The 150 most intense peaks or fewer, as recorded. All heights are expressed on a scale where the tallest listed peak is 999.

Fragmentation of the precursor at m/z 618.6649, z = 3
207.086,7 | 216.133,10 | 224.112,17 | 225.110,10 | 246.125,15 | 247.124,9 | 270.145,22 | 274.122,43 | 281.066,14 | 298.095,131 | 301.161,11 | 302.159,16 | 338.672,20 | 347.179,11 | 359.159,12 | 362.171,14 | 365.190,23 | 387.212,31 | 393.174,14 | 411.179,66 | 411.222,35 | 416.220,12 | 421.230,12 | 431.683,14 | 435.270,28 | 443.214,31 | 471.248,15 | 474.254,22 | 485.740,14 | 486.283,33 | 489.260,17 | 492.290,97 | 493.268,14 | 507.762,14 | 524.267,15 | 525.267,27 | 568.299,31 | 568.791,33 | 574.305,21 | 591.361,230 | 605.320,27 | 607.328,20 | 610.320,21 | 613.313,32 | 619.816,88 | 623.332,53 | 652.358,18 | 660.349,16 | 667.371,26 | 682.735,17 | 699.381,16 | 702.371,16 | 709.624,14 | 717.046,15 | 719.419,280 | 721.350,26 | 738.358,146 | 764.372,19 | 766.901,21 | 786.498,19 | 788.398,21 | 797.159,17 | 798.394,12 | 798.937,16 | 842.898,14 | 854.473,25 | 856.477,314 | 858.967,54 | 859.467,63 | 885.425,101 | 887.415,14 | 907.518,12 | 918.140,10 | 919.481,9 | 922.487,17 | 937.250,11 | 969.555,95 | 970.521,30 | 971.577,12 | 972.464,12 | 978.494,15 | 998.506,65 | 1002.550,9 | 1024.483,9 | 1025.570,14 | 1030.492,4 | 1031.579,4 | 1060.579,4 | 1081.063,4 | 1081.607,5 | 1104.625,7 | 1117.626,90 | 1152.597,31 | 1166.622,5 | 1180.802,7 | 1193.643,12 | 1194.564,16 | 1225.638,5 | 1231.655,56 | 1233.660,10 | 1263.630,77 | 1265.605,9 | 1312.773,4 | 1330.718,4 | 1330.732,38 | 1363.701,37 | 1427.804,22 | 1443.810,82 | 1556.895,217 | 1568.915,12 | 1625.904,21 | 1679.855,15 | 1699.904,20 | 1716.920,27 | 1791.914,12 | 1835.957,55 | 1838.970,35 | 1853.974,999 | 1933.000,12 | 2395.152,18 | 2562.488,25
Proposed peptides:
  HC(+57.02)LLVDFLHQVGLFR (confidence 99%)
Chemical formula: C86H132N24O20S
Calculated mass: 1852.9770 Da
Explained intensity: 69%
Backbone bonds with an ion: 14 of 14
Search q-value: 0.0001
Protein match: Nuclear pore complex protein Nup133 (Nup133, Q8R0G9)
Residues: 607-621
Organism: Mus musculus
Peptide ends: one end was not made by the enzyme
Peak assignments: 1853.974 [precursor]; 856.477 [y(7)]; 719.419 [y(6)]; 591.361 [y(5)]; 1556.895 [y(13)]; 738.358 [b(6)]; 298.095 [b(2)]; 885.425 [b(7)]; 492.290 [y(4)]; 969.555 [y(8)]; 1443.810 [y(12)]; 1263.630 [b(10)]; 411.179 [b(3)]; 998.506 [b(8)]; 859.467 [y(14)(2+) M+1]; 1231.655 [y(10)]; 858.967 [y(14)(2+)]; 623.332 [b(5)]; 274.122 [int. C(+57.02)L]; 1330.732 [y(11)]; 443.214 [b(7)(2+)]; 970.521 [a(8)]; 435.270 [y(3)]; 1716.920 [y(14)]; 605.320 [b(5)-H2O]; 365.190 [int. HQV]; 766.901 [b(13)(2+)]; 607.328 [y(10)-H2O(2+)]; 1699.904 [y(14)-NH3]; 246.125 [int. C(+57.02)L-CO]; 1679.855 [b(14)]; 524.267 [b(4)]; 393.174 [b(3)-H2O]; 362.171 [int. VDF]

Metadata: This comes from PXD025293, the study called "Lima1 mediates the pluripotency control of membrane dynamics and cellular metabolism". Biological source: Mus musculus. Sample details: treatment: proximity-dependent biotinylation of Lima1 interactors; extract: anti-biotin antibody enrichment of biotinylated peptides. Proteins were proteolysed with trypsin. Which instrument? timsTOF Pro. Where isotope peaks gave a fragment's charge, it was converted to its singly charged m/z.